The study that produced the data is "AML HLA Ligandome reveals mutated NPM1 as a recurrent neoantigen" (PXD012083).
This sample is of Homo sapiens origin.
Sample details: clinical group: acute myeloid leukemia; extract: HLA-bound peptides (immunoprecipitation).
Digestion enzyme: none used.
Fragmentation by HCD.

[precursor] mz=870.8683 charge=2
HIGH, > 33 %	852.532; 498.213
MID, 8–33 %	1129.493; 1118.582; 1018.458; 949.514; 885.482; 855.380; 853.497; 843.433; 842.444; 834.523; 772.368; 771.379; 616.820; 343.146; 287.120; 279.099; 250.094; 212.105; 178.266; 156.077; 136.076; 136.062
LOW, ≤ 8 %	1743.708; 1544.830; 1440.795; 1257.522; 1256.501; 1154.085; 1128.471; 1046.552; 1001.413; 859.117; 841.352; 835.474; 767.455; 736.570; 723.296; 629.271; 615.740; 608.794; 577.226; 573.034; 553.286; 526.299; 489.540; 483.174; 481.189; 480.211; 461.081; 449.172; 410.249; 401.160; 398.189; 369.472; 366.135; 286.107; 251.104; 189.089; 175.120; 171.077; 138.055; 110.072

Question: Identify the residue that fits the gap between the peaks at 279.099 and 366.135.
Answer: The spacing of 87.036 matches serine (S), whose residue mass is 87.032.

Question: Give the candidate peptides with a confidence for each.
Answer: YDSTQQYGSNVPNMH - 99%

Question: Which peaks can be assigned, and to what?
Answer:
156.077 → y1
287.120 → y2
401.160 → y3
498.213 → y4
855.380 → y8
1018.458 → y9
279.099 → b2
366.135 → b3
723.296 → b6
481.189 → y4-NH3
1001.413 → y9-NH3
1128.471 → y10-H2O
1129.493 → y10-NH3
1257.522 → y11-NH3
629.271 → y11-NH3²⁺
449.172 → b4-H2O
577.226 → b5-H2O
251.104 → a2
343.146 → internal PNM
110.072 → immonium H
136.076 → immonium Y

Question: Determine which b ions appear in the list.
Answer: b2, b3 and b6.

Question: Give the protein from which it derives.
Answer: Probable ATP-dependent RNA helicase DDX5 (DDX5, P17844), residues 571 to 585.

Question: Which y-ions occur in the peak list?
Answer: y1, y2, y3, y4, y8 and y9.